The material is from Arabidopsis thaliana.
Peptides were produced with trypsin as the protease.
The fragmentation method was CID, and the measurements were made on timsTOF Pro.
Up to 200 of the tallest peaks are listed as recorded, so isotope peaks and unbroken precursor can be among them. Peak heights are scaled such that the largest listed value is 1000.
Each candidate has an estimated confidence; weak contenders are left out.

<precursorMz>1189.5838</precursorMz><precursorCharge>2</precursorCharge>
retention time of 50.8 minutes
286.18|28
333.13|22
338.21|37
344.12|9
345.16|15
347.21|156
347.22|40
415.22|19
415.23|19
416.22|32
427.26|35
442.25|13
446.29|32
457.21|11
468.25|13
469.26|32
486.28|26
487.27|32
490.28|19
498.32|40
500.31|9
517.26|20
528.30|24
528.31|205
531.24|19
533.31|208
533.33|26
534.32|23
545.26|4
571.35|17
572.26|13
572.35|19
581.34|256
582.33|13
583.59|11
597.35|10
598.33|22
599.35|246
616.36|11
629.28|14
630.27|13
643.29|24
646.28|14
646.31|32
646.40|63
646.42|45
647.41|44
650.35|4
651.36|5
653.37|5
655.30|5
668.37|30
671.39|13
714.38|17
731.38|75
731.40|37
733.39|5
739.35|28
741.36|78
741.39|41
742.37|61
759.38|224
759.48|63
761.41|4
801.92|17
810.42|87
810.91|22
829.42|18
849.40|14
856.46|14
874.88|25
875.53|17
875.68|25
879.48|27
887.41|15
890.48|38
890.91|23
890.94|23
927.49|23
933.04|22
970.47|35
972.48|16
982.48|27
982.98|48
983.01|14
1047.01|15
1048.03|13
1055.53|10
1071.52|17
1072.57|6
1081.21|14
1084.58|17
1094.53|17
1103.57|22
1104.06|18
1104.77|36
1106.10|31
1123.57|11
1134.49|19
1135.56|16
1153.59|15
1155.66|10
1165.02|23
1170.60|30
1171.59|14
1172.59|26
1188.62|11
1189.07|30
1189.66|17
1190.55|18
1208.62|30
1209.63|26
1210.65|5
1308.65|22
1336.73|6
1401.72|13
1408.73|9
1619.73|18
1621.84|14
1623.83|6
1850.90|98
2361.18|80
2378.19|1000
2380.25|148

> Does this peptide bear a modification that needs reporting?
Yes; carbamidomethylation on C7 and carbamidomethylation on C13.

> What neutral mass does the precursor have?
2377.153 Da, where the mass equals 2 times (m/z − 1.00728).

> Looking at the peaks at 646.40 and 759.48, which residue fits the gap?
Observed 113.08, residue mass 113.08, matched to leucine or isoleucine (L/I).

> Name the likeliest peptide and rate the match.
TALELAC(cam)PNTVSC(cam)SDIISVATR, firm

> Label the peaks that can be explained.
347.21 -> y3, 533.31 -> y5, 646.40 -> y6, 759.48 -> y7, 1208.62 -> y11, 1408.73 -> y13, 810.42 -> y15^2, 1850.90 -> y17, 982.48 -> y18^2, 1047.01 -> y19^2, 286.18 -> b3, 415.22 -> b4, 528.30 -> b5, 599.35 -> b6, 759.38 -> b7, 970.47 -> b9, 1071.52 -> b10, 1170.60 -> b11, 1619.73 -> b15, 1103.57 -> y10-18, 1094.53 -> y20-18^2, 581.34 -> b6-18, 741.36 -> b7-18, 1153.59 -> b11-17, 571.35 -> a6, 731.38 -> a7, 2378.19 -> precursor, 345.16 -> int(LAC(cam)), 427.26 -> int(ALEL), 582.33 -> b6-18 M+1, 742.37 -> b7-18 M+1, 982.98 -> y18^2 M+1, 1171.59 -> b11 M+1